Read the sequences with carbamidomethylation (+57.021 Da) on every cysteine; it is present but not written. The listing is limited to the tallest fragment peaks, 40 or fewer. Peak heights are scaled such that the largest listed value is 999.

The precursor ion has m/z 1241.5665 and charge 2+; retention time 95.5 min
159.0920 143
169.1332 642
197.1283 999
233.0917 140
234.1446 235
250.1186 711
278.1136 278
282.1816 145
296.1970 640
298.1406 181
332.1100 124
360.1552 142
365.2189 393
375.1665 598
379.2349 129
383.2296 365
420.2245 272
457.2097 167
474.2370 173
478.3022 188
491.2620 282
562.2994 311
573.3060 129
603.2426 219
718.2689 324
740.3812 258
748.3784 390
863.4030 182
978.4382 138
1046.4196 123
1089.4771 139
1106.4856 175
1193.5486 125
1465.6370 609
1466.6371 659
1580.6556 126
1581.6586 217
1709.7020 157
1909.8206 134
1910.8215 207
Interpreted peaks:
  234.14 y_2
  420.22 y_3
  491.26 y_4
  562.30 y_5
  748.38 y_6
  863.40 y_7
  978.44 y_8
  1106.49 y_9
  1465.64 y_12
  1580.66 y_13
  1709.70 y_14
  1909.82 y_16
  278.11 b_2
  375.17 b_3
  474.24 b_4
  573.31 b_5
  1089.48 y_9-NH3
  457.21 b_4-NH3
  250.12 a_2
  169.13 internal PV-CO
  197.13 internal PV
  296.20 internal PVV
  360.16 internal DPF
  383.23 internal PVVS
  603.24 internal PFDQD
  718.27 internal PFDQDD
  159.09 imm W
  1466.64 y_12 isotope
  1581.66 y_13 isotope
  1910.82 y_16 isotope
Possible peptides:
- NYPVVSIEDPFDQDDWAAWSK - 99%
PTMs: none; Elemental formula: C114H156N26O37; Calculated monoisotopic mass: 2481.1125 Da; Bonds covered: 15 of 20; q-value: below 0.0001; Protein's organism: Mus musculus; Neutral mass: 2481.118 Da; Order not shown by the fragments: N1-Y2, S6-I7, P10-D12, S20-K21

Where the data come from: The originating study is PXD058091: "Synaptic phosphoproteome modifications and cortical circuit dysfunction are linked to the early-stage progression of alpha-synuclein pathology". The sample originates from Mus musculus. Recorded for this sample: strain: C57; material: sensorimotor cortex homogenate; treatment: monomeric alpha-synuclein (control); time: 3 months post-injection; extract: phosphopeptide enrichment (PolyMAC). Enzymatic digestion was performed using trypsin. Run on Orbitrap Fusion Lumos, fragmented with HCD.